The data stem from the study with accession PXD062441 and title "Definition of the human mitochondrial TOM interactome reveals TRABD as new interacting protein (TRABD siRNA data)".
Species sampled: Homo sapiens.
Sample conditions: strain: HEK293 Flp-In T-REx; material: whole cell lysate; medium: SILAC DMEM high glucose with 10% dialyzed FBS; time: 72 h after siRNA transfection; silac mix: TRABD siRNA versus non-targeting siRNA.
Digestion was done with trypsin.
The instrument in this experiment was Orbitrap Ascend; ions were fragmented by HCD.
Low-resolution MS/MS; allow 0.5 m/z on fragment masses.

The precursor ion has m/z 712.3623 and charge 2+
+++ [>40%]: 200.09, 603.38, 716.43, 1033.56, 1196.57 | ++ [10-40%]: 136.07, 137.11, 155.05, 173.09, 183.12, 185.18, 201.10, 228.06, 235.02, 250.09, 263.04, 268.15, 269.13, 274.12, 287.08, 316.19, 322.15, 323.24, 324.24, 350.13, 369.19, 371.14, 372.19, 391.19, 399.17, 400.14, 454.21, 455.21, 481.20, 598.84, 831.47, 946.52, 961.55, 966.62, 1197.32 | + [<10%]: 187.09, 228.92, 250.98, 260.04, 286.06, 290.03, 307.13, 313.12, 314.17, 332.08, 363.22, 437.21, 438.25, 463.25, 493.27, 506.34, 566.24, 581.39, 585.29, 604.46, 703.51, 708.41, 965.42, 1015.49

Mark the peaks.
185.18 (y1); 369.19 (y3); 506.34 (y4); 603.38 (y5); 716.43 (y6); 831.47 (y7); 946.52 (y8); 1033.56 (y9); 1196.57 (y10); 598.84 (y10^2); 228.06 (b2); 391.19 (b3); 708.41 (b6); 585.29 (y5-18); 1015.49 (y9-18); 200.09 (a2); 363.22 (a3); 703.51 (precursor-18^2); 136.07 (imm Y); 604.46 (y5 iso1)

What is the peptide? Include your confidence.
NLYSDDIPHALR[Label:13C(6)15N(4)]
Probability correct: 99%
Also possible: none in contention

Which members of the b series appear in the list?
b2, b3 and b6.

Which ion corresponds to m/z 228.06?
Ion b2 is the peak at m/z 228.06: the first 2 residues (NL), charge 1+.

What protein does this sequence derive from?
Eukaryotic translation initiation factor 3 subunit E (EIF3E, P60228), residues 60 to 71.